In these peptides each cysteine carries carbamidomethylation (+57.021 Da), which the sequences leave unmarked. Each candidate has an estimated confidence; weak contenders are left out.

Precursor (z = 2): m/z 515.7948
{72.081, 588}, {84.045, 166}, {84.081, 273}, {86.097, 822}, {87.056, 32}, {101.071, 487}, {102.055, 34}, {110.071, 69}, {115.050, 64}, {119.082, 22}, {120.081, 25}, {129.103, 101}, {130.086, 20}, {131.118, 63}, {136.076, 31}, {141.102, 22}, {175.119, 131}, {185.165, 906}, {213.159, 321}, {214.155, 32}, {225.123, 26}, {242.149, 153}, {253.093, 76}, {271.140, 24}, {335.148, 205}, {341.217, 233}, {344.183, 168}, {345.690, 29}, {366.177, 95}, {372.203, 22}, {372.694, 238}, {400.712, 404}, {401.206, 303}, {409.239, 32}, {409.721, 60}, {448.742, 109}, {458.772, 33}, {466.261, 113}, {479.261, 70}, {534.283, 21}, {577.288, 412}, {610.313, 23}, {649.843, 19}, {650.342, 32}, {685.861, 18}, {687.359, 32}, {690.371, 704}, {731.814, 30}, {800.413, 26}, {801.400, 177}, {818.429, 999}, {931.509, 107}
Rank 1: VLQLK[+114.0429]CR - very high, 99%
Calculated monoisotopic mass: 1029.5753 Da; Precursor error: -0.3 ppm; Matched intensity: 75%; Backbone bonds with an ion: 6 of 6; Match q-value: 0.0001; Measured neutral mass: 1029.575 Da; Stretches of unproven order: none
Annotated peaks: 175.119 y1 +R, 335.148 y2 +C, 577.288 y3 +K[+114.0429], 690.371 y4 +L, 345.690 y4++, 818.429 y5 +Q, 409.721 y5++, 931.509 y6 +L, 466.261 y6++, 213.159 b2 +VL, 341.217 b3 +Q, 801.400 y5-NH3, 401.206 y5-NH3++, 185.165 a2, 214.155 int. LQ-CO, 242.149 int. LQ, 72.081 imm V, 84.045 imm Q-NH3, 86.097 imm L/I, 101.071 imm Q

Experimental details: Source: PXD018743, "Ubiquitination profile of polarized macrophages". Sample species: Mus musculus. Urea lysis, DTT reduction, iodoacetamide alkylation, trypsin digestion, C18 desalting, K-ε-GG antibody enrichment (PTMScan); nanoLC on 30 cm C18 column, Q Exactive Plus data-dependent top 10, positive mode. Experimental condition: material: macrophages; treatment: lipopolysaccharide; extract: K-ε-GG ubiquitin remnant peptide enrichment. Protease used: trypsin. Ion dissociation was performed by HCD.